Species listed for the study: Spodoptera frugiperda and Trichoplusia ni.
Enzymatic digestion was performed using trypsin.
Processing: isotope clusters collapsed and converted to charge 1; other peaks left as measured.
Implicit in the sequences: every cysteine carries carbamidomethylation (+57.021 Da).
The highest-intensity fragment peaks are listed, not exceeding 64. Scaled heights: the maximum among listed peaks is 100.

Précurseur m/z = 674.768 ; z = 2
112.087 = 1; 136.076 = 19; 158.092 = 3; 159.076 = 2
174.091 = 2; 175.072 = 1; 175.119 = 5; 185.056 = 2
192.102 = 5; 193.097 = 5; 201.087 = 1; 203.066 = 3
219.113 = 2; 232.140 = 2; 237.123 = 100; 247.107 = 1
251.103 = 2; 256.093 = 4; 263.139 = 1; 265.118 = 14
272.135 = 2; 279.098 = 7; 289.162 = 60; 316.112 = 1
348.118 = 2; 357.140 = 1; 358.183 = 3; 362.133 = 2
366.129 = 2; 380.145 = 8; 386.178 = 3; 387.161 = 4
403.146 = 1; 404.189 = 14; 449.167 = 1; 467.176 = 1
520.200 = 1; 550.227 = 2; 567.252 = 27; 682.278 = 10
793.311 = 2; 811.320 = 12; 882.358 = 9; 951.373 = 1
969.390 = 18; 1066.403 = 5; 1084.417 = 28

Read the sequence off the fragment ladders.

The precursor at m/z 674.768 with charge 2+ has a neutral mass of 1347.521 Da.

y ladder, read from the C-terminal end, beginning with water plus a proton (19.018):
y1 175.119: +156.101 = R
y2 232.140: +57.021 = G
y3 289.162: +57.022 = G
y4 404.189: +115.027 = a gap consistent with D
y5 567.252: +163.063 = Y
y6 682.278: +115.026 = D
y7 811.320: +129.042 = E
y8 882.358: +71.038 = A
y9 969.390: +87.032 = S
y10 1084.417: +115.027 = D
MH+ exceeds the last y ion by 264.11, corresponding to a gap (could be T + Y, in either order)

Here is the b series, read from the N-terminus and starting from a proton (1.007):
b2 265.118: +264.111 = a gap (could be T + Y, in either order)
b3 380.145: +115.027 = D
b4 467.176: +87.031 = S

Partial sequence: <gap 264.111>DSAEDY<gap 115.027>GGR.

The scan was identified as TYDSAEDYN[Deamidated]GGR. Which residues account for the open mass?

264.111: TY, 264.111 by calculation
115.027: N[Deamidated], 115.027 by calculation
Its calculated mass is 1347.522 Da, and the precursor gives 1347.521.

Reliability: 99%
Marked peaks: 112.09 [imm(R-NH3)], 136.08 [imm(Y)], 158.09 [y1-NH3], 159.08 [internal SA], 175.07 [internal DS-CO], 175.12 [y1], 185.06 [internal DS-H2O], 201.09 [internal AE], 203.07 [internal DS], 232.14 [y2], 237.12 [a2], 247.11 [b2-H2O], 251.10 [internal YD-CO], 265.12 [b2], 272.14 [y3-NH3], 279.10 [internal YD], 289.16 [y3], 316.11 [internal AED], 348.12 [internal YDS-H2O], 362.13 [b3-H2O], 366.13 [internal YDS], 380.15 [b3], 386.18 [y4-H2O], 387.16 [y4-NH3], 403.15 [internal DSAE], 404.19 [y4], 449.17 [b4-H2O], 467.18 [b4], 520.20 [b5-H2O], 550.23 [y5-NH3], 567.25 [y5], 682.28 [y6], 793.31 [y7-H2O], 811.32 [y7], 882.36 [y8], 951.37 [y9-H2O], 969.39 [y9], 1066.40 [y10-H2O], 1084.42 [y10]